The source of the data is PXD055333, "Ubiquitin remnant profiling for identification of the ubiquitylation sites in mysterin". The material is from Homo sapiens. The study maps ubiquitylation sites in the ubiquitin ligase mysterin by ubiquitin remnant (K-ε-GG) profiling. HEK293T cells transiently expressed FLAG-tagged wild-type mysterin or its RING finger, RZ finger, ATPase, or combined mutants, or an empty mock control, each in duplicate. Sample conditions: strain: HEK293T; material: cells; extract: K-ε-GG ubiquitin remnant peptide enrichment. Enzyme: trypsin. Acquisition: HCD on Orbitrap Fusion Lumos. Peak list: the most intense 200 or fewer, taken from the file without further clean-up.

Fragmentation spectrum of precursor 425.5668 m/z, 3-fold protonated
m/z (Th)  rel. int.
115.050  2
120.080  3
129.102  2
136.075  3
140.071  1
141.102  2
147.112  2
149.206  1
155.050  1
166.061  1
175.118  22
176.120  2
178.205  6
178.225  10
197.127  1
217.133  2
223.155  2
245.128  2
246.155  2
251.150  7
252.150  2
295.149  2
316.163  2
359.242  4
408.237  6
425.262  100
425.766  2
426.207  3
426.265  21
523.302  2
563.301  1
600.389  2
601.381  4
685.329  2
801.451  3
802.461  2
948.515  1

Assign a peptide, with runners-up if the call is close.
QTPFAEK[GG]LAR (0.99)

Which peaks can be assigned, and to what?
120.080 Imm-F
175.118 y1
176.120 y1 iso1
246.155 y2
316.163 int. PFA
359.242 y3
523.302 y8^2
601.381 y4
801.451 y6
802.461 y6 iso1
948.515 y7

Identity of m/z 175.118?
The signal at m/z 175.118 is annotated y1: the last residue (R), charge 1+.

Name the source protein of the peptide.
MAP kinase-activating death domain protein (MADD, Q8WXG6), residues 535 to 544.

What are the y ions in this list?
y1, y2, y3, y4, y6, y7 and y8.

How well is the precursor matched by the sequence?
Theoretical m/z = 425.5666, thus error = +0.5 ppm.